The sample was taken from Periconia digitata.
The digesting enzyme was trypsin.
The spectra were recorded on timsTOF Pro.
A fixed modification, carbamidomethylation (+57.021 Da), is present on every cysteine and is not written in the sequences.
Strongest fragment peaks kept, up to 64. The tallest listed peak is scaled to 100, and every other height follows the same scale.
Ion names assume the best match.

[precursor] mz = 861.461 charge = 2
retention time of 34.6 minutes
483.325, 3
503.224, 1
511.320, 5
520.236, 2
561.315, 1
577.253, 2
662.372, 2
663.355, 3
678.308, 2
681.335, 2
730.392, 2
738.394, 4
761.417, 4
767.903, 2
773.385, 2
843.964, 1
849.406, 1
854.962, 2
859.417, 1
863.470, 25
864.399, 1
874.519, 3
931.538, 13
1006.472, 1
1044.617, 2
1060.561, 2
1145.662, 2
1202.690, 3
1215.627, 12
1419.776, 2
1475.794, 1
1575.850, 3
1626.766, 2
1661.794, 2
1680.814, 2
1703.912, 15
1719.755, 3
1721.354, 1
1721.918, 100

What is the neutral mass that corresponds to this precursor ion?
A neutral mass of 1720.907 Da follows from (m/z − 1.00728) × 2.

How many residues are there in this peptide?
A total of 17 residues.

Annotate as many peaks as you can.
y5 561.315
y6 662.372
y8 874.519
y9 931.538
y10 1044.617
y11 1145.662
y12 1202.690
y15 1475.794
y15++ 738.394
b5 520.236
b6 577.253
b7 678.308
b11 1060.561
b16 1575.850
b8-H2O 773.385
p 1721.918

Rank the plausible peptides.
FVGSEGTLGLVTEATLK [secure]